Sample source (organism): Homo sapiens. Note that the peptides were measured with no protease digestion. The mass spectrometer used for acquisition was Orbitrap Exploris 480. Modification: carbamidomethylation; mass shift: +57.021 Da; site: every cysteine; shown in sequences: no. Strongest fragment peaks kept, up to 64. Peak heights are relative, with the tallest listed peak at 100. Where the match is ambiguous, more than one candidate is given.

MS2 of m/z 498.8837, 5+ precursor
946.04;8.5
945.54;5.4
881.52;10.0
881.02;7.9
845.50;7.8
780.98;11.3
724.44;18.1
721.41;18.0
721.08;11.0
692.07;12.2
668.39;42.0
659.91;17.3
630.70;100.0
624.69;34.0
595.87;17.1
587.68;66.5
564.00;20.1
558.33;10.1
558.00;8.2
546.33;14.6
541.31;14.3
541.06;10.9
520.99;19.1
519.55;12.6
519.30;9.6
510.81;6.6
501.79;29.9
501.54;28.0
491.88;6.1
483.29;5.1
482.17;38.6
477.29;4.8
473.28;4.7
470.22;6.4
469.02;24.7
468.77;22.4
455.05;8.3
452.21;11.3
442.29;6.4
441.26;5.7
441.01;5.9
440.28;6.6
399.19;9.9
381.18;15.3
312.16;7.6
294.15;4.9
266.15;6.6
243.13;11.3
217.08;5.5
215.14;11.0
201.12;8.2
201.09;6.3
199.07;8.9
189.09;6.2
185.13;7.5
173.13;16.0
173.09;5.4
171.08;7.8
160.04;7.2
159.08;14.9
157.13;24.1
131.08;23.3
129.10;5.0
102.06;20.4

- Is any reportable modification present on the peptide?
  Yes, namely amidation on the C-terminus.

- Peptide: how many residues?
  Its length is 22 residues.

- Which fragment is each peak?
  442.29 y7(2+), 510.81 y8(2+) +H, 546.33 y9(2+) +A, 595.87 y10(2+) +V, 659.91 y11(2+) +K, 440.28 y11(3+), 724.44 y12(2+) +E, 483.29 y12(3+), 780.98 y13(2+) +L, 520.99 y13(3+), 845.50 y14(2+) +E, 564.00 y14(3+), 881.02 y15(2+) +A, 587.68 y15(3+), 945.54 y16(2+) +E, 630.70 y16(3+), 668.39 y17(3+) +I, 692.07 y18(3+) +A, 721.08 y19(3+) +S, 217.08 b2 +ES, 199.07 b2-H2O, 312.16 b3-H2O, 399.19 b4-H2O, 470.22 b5-H2O, 102.06 a1, 189.09 a2, 131.08 int. SA-CO, 157.13 int. AI-CO, 159.08 int. SA, 173.09 int. EA-CO, 173.13 int. SL-CO, 185.13 int. AI, 201.09 int. EA, 201.12 int. SL, 215.14 int. IE-CO, 243.13 int. IE, 721.41 y19(3+) iso1, 881.52 y15(2+) iso1, 946.04 y16(2+) iso1

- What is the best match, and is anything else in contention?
  ESLSAIEAELEKVAHQLQALRR-(amid)
Conf.: near certain, 99%
Close rivals: none

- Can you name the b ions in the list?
  b2.